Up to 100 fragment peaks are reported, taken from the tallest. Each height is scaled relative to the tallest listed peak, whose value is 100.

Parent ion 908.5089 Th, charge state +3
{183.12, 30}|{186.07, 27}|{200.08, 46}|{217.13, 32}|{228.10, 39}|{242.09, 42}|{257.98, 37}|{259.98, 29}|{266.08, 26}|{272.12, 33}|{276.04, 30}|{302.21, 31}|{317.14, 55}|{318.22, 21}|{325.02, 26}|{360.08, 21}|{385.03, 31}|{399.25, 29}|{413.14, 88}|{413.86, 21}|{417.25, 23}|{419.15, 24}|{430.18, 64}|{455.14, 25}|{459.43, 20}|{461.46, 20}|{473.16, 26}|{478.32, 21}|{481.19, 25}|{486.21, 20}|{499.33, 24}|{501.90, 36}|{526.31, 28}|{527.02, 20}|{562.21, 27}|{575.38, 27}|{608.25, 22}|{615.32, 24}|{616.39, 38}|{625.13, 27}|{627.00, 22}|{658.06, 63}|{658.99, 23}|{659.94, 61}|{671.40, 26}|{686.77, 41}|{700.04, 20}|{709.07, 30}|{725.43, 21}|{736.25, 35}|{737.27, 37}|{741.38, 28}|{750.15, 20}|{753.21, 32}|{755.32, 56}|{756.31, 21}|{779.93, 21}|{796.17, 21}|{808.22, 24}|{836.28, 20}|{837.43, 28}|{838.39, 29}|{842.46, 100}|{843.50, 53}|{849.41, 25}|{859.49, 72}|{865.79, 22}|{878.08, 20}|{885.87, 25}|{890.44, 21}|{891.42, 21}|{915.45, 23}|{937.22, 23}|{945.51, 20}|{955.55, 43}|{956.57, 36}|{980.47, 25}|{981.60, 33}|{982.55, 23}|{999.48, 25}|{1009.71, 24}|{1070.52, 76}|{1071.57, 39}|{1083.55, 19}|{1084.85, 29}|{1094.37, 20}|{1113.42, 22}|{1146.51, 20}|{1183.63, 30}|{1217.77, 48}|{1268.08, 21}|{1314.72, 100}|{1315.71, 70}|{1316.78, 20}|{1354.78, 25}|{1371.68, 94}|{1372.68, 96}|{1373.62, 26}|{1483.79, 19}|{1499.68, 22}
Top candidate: NLNAIQTVSGILQGPFDLGNQLLGLK, probability 0.99
Elemental formula: C122H203N33O37; Intensity explained: 42%; Bonds covered: 15 of 25; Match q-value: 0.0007; Protein's organism: Homo sapiens; Residues whose order the peaks leave open: N1-L2, N3-A4, I5-T7, V8-L12, G19-N20, L25-K26
Peak identities:
200.08	a_2
228.10	b_2
242.09	y_2-H2O
259.98	y_2
272.12	y_5 2+
317.14	y_3
413.14	b_4
430.18	y_4
478.32	y_9 2+
526.31	b_5 or y_5-NH3
671.40	y_6
686.77	y_13 2+
741.38	y_14-H2O 2+
755.32	b_7
756.31	b_7 iso1
842.46	y_8
843.50	y_8 iso1
955.55	y_9
980.47	b_10-H2O
1070.52	y_10
1071.57	y_10 iso1
1083.55	a_11
1217.77	y_11
1314.72	y_12
1315.71	y_12 iso1
1371.68	y_13
1372.68	y_13 iso1
1499.68	y_14

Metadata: Sampled organism(s): Homo sapiens. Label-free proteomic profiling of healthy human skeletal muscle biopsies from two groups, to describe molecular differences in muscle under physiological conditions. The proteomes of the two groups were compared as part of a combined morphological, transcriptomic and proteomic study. The sample: material: skeletal muscle biopsy; clinical group: healthy (no neuromuscular disorder); extract: whole tissue protein lysate, tryptic digest. The protein sample was treated with trypsin for digestion. Recorded with HCD fragmentation (instrument: Orbitrap Fusion Lumos). Fragment m/z values are accurate only to about 0.5.